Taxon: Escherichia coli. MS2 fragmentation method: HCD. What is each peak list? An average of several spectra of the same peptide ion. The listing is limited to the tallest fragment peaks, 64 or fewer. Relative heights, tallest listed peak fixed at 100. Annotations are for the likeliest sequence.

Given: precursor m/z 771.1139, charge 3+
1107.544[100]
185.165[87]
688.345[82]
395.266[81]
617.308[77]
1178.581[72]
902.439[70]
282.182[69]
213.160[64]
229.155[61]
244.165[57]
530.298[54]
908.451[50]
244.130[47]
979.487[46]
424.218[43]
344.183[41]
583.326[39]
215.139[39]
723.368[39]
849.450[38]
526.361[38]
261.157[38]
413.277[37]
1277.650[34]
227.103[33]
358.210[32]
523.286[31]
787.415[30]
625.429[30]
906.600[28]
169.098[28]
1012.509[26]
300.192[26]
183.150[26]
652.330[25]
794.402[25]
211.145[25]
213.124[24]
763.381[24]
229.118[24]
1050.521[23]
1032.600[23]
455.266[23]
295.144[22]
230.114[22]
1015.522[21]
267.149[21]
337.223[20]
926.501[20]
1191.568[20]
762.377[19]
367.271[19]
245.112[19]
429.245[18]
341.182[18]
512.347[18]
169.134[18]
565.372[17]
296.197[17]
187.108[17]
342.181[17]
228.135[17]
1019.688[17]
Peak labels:
185.165  a2
213.160  b2
228.135  internal-VAG
244.130  y2-17
261.157  y2
282.182  b3-18
300.192  b3
395.266  b4-18
413.277  b4
424.218  y3
526.361  b5
565.372  internal-PALLVA
625.429  b6
906.600  b9
1019.688  b10
Sequence: VLSLLVPALLVAGAAN[+0.9840]AAEIYNK (90%)
Mods: deamidation on N16; Molecular formula: C107H179N25O31; Monoisotopic mass: 2310.3199 Da; Residues whose order the peaks leave open: V1-L2, P7-L9, V11-I20, N22-K23